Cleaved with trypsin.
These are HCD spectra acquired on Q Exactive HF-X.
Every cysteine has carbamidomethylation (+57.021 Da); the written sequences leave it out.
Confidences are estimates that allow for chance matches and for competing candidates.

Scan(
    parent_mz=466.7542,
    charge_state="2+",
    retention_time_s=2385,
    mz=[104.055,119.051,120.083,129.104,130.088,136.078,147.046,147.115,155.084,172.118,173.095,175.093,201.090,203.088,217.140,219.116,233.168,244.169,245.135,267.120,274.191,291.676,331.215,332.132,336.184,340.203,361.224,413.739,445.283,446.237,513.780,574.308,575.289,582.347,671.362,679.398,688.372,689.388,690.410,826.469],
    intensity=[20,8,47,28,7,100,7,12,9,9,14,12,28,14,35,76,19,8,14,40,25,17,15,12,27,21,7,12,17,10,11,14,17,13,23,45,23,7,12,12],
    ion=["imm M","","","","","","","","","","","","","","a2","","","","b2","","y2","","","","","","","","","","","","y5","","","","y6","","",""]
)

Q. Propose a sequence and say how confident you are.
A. MLIEGDVR, 0.98

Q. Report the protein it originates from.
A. Putative pre-16S rRNA nuclease (rsmF, A0A1D2KAB7, Brochothrix thermosphacta), residues 106 to 113.

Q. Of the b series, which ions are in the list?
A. b2.

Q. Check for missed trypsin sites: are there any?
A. Count: 0.

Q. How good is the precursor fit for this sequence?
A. m/z (calc) = 466.7471; error = +15.2 ppm.